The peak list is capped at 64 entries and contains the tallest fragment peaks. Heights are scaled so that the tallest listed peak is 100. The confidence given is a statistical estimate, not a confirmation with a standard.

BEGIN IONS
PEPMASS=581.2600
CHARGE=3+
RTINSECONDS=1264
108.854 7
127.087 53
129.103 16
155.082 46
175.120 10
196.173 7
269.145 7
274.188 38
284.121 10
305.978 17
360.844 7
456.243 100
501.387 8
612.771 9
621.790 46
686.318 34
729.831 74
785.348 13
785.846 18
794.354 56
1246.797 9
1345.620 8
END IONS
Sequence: GPESESEDHRASGEVR - 0.90
Modifications: none
Formula: C68H108N24O30
Calculated mass: 1740.7663 Da
Precursor mass error: -4.7 ppm
Explained intensity: 84%
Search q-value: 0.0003
From protein: DNA-dependent protein kinase catalytic subunit (PRKDC, P78527)
Species: Homo sapiens
Order taken from the database: G1-P2, S6-D8, H9-E14
Annotated peaks:
y8²⁺: 456.243
y13²⁺: 729.831
y14²⁺: 794.354
a2: 127.087
y11²⁺: 621.790
b2: 155.082
y2: 274.188
y12²⁺: 686.318
y14-NH3²⁺: 785.846
y14-H2O²⁺: 785.348
b3: 284.121
y1: 175.120

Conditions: Sample origin: Homo sapiens. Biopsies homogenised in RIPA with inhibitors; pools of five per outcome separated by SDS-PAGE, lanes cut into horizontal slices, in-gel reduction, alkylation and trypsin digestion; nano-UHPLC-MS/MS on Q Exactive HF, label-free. Sample conditions: run type: fraction series; material: kidney cortex biopsy, pooled; fraction: gel slice 04. Digestion enzyme: trypsin. Acquisition instrument: Q Exactive HF.